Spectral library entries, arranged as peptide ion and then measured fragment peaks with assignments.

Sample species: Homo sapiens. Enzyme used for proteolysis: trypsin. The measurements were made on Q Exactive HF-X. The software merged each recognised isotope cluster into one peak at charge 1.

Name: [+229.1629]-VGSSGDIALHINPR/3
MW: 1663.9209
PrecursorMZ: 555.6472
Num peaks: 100
102.055 69
110.071 592 immonium H
112.051 80
112.087 16 immonium R-NH3
119.049 27
120.081 101
136.062 74
136.076 256
146.400 18
152.057 130
157.133 33
158.093 18 y1-NH3+
166.061 21
167.118 27
175.119 137 y1+
185.092 48
188.160 21
200.139 23
215.139 35
223.155 38
228.135 19
230.170 309 cleaved tag
230.178 21
233.129 69
235.119 26
248.181 169
251.150 70
255.145 45 y2-NH3+
268.141 38
272.172 42 y2+
295.129 28
301.244 33 a1+
303.223 26
329.239 72 b1+
335.171 34
351.242 21
363.682 28
365.193 27 int HIN
369.189 43 y3-NH3+
376.276 139
386.216 42 y3+
386.260 25 b2+
406.081 51
406.100 35
431.217 25
433.297 127
448.743 20
460.279 40
473.293 38 b3+
499.300 176 y4+
502.236 23
523.347 180
523.812 42
525.624 21
531.315 30
533.820 67
534.954 29
544.329 29
562.339 83
567.307 25
583.562 18
603.332 18
617.347 48 b5+
619.331 17 y5-NH3+
624.279 27
634.377 70
636.357 397 y5+
654.886 42
660.359 83
684.822 22
686.413 63
695.878 19
712.406 20
714.400 57
718.893 27
732.373 495 b6+
749.441 70 y6+
755.918 28
782.401 17
797.414 79
820.479 89 y7+
845.455 82 b7+
874.487 20
891.499 46
916.495 99 b8+
928.053 21
993.579 132
1029.580 23 b9+
1069.639 55
1076.616 68
1094.628 189
1109.662 79
1184.669 240
1195.676 271
1223.670 999
1336.753 243
1405.764 33
1450.797 384
1601.849 106
1699.039 17
Chance of being right: 99%

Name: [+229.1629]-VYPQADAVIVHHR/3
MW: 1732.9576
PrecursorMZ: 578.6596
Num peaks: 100
110.071 186 immonium H
112.050 19
112.087 39 immonium R-NH3
115.087 29
116.071 20
120.081 55
136.076 70 immonium Y
158.092 57 y1-NH3+
173.150 14
175.119 301 y1+
176.160 16
186.153 15
187.071 12
188.160 18
213.923 13
213.932 30
225.122 21 y3++
226.119 34
229.166 13
230.170 303 cleaved tag
235.108 11
248.180 166
273.119 16
273.212 41
275.125 17
301.207 59
301.243 16 a1+
312.178 43 y2+
321.156 18
329.238 73 b1+
330.141 33
331.198 28 y5++
343.254 25
376.275 46
394.728 14
402.245 15
409.219 77
411.262 13
412.182 17 int PQAD
425.258 18
432.211 16 y3-NH3+
433.771 21
449.237 50 y3+
453.768 101
464.238 12
464.270 42
464.307 13 a2+
486.287 12
491.298 14
492.302 222 b2+
506.317 26
521.804 19
535.307 59
548.305 76 y4+
556.846 19
569.795 18
591.334 79
606.345 33
606.382 52
622.294 14
661.389 80 y5+
663.367 79
693.332 25
717.414 68 b4+
748.406 16
749.404 80
760.457 37 y6+
782.439 21
810.435 28
815.369 19
820.441 22
831.496 35 y7+
856.395 39
857.466 40
860.477 14
861.475 19
867.455 13
878.535 41
886.457 21 b6-NH3+
903.478 49 b6+
906.531 77
927.430 22
946.523 25 y8+
974.509 26 b7+
982.484 49
998.468 116
999.600 95
1001.481 261
1015.595 999
1017.558 16 y9+
1018.594 38
1043.589 427
1128.678 92
1131.681 21
1202.717 18
1331.759 43
1418.739 23
1558.855 40
1575.869 187
1732.995 175
Chance of being right: 99%

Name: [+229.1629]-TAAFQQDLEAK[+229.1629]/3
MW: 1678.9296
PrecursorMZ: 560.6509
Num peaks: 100
101.071 104 immonium Q
102.055 49 immonium E
110.071 513
120.081 325 immonium F
136.076 88
156.077 58
157.133 31
158.092 33
165.102 20
166.061 18
173.129 19
173.150 53
175.119 87
175.156 28
181.108 20
183.113 18
186.087 20
186.153 19
188.160 35
197.129 24
199.108 22
201.124 45
209.103 36
212.103 20
213.345 180
215.139 22
227.066 25
227.103 21
230.170 752 cleaved tag
232.141 33
239.114 20
240.098 52
243.133 17
244.093 62
248.180 170
276.134 24
288.204 30
301.244 28
313.244 31
315.260 68
329.239 55
330.271 28
331.218 40 b1+
338.099 28
343.254 142
355.125 33
359.213 60
376.276 550 y1+
386.260 35
402.255 103 b2+
404.044 17
430.287 67 y2-NH3+
434.260 18
445.296 52 a3+
447.313 363 y2+
457.297 18
463.308 31
472.297 48
473.292 543 b3+
473.327 53
487.308 38
489.361 28
499.344 27
504.336 22
522.319 30
523.344 60
532.330 25
556.366 112
558.346 43 y3-H2O+
565.324 18
576.356 259 y3+
592.367 42 a4+
594.382 20
615.367 35
620.361 301 b4+
637.387 28
644.347 71
655.435 65
660.403 21
662.327 27
671.316 22
689.439 68 y4+
691.435 67
720.426 23 a5+
726.472 35
729.969 19
748.420 138 b5+
778.467 98
804.466 41 y5+
826.450 25
844.461 29
849.525 61
891.552 20
964.591 224
991.505 56 b7+
1060.621 27
1119.713 999
1174.673 26
1257.749 34
1679.942 24 p+
Chance of being right: 99%

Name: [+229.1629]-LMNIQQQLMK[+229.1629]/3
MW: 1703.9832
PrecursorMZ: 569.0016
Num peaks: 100
101.071 103 immonium Q
102.055 213
104.053 23 immonium M
105.066 73
110.071 151
120.081 174
136.076 107
141.066 17
146.092 23
159.092 43
173.128 47
173.150 20
175.119 40
176.159 17
178.053 16
183.113 35
187.071 31
197.128 32
200.139 33
201.087 84
201.123 115
207.989 38
209.103 28
215.139 31
216.097 19
217.097 16
218.150 28
225.123 17
230.170 338 cleaved tag
239.114 37
240.098 96
242.149 15
248.180 32
257.124 45
279.098 37
287.192 162
291.166 19
301.243 72
304.218 162
312.155 32
315.259 26 a1+
329.238 215
343.251 152 b1+
345.253 64
351.130 21
351.215 19
376.275 303 y1+
386.260 16
391.734 16
401.234 36
415.221 27
433.298 16
442.323 276
474.295 125 b2+
489.360 33
490.318 57
507.316 281 y2+
513.335 62
515.302 63
560.341 37 a3+
577.392 18
581.326 18
584.372 54
586.339 78
588.338 491 b3+
605.386 163
620.401 179 y3+
622.374 20
652.399 23
656.401 41
673.427 86 a4+
682.408 32
685.407 16
699.423 47
701.422 177 b4+
718.450 23
719.411 44
720.413 879
721.430 32
731.432 40 y4-NH3+
748.460 45 y4+
763.455 36
771.458 15
772.460 21
790.446 30
791.450 609
801.483 20 a5+
829.481 102 b5+
858.508 17
859.491 19 y5-NH3+
876.520 20 y5+
892.498 270
919.491 37
920.493 999
950.656 22
957.542 19 b6+
1036.574 28
1116.667 25
1162.734 24
1433.852 21
Chance of being right: 99%